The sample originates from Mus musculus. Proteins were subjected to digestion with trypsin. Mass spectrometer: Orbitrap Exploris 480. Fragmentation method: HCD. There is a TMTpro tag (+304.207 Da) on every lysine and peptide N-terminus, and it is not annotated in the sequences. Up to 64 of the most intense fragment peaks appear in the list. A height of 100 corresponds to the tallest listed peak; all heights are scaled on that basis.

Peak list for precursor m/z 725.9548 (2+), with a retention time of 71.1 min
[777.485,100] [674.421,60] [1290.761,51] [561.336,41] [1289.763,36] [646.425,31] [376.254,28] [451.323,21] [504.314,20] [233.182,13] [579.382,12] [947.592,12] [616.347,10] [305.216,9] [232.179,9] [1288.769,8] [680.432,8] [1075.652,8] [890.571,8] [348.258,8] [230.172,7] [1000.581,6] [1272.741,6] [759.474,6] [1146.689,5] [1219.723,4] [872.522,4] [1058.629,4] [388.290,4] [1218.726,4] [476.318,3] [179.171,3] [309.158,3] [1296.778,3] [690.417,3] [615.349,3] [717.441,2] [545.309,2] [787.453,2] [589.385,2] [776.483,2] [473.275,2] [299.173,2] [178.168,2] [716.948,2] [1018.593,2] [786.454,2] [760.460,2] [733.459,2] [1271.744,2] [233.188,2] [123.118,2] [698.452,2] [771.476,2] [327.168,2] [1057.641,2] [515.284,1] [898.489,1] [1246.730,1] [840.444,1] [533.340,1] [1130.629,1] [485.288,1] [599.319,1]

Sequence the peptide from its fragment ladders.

A neutral mass of 1449.895 Da follows from the precursor at m/z 725.9548 with charge 2+.

With water plus a proton (19.018) as the starting point, the y ladder from the C-terminus reads:
y1 451.323: +432.305 = K(+304.21)
y2 579.382: +128.059 = Q
y3 680.432: +101.050 = T
y4 777.485: +97.053 = P
y5 890.571: +113.086 = L/I
y6 947.592: +57.021 = G
y7 1075.652: +128.060 = Q
Intact peptide (MH+) less the final y ion: 375.25 = A with the terminal +304.21

The b series goes from the N-terminus, and its starting value is a proton (1.007):
b1 376.254: +375.247 = A with the terminal +304.21
b2 504.314: +128.060 = Q
b3 561.336: +57.022 = G
b4 674.421: +113.085 = L/I
b5 771.476: +97.055 = P
b6 872.522: +101.046 = T
b7 1000.581: +128.059 = Q
Beyond the last b ion, up to the whole peptide (MH+, less water): 432.31 = K(+304.21)

Assigned peptide AQGLPTQK, theoretical mass 1449.880 Da. The steps do not tell L from I, so the letters chosen there are not shown by the ladders.

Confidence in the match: firm, 99%
Interpreted peaks: 299.173 internal QGL | 305.216 whole tag | 309.158 internal PTQ-H2O | 327.168 internal PTQ | 348.258 a(1) | 376.254 b(1) | 451.323 y(1) | 476.318 a(2) | 504.314 b(2) | 533.340 a(3) | 561.336 b(3) | 579.382 y(2) | 646.425 a(4) | 674.421 b(4) | 680.432 y(3) | 716.948 prec-H2O^2 | 717.441 prec-NH3^2 | 759.474 y(4)-H2O | 760.460 y(4)-NH3 | 771.476 b(5) | 777.485 y(4) | 872.522 b(6) | 890.571 y(5) | 947.592 y(6) | 1000.581 b(7) | 1057.641 y(7)-H2O | 1058.629 y(7)-NH3 | 1075.652 y(7)